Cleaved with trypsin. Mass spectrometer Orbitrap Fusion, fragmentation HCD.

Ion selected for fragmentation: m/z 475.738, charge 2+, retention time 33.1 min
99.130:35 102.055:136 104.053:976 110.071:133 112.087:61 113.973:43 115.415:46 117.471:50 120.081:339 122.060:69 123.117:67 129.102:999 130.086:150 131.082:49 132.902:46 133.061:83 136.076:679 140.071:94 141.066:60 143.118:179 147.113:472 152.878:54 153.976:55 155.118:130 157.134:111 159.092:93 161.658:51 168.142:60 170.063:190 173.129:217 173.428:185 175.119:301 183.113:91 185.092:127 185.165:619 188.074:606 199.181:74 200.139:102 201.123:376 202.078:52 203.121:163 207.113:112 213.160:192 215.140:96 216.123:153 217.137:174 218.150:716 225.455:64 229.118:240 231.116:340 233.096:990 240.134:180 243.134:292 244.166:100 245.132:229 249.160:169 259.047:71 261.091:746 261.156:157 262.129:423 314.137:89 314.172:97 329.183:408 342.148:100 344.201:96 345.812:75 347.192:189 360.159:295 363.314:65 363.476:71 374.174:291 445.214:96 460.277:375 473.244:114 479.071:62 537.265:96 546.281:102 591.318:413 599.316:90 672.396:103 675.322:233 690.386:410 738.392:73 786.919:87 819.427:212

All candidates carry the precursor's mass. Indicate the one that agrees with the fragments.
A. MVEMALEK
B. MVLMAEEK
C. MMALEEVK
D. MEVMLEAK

Option D: MEVMLEAK. Matched b and y fragment ions: 7 for A, 6 for B, 2 for C and 9 for D.

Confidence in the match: 99%
What each peak is: 102.055 is imm(E), 104.053 is imm(M), 129.102 is y1-H2O, 130.086 is y1-NH3, 147.113 is y1, 200.139 is y2-H2O, 201.123 is y2-NH3, 218.150 is y2, 233.096 is a2, 261.091 is b2, 314.172 is int LEA, 329.183 is y3-H2O, 342.148 is b3-H2O, 344.201 is int VML, 347.192 is y3, 360.159 is b3, 374.174 is int MLE, 445.214 is int MLEA, 460.277 is y4, 473.244 is int EVML, 591.318 is y5, 690.386 is y6, 819.427 is y7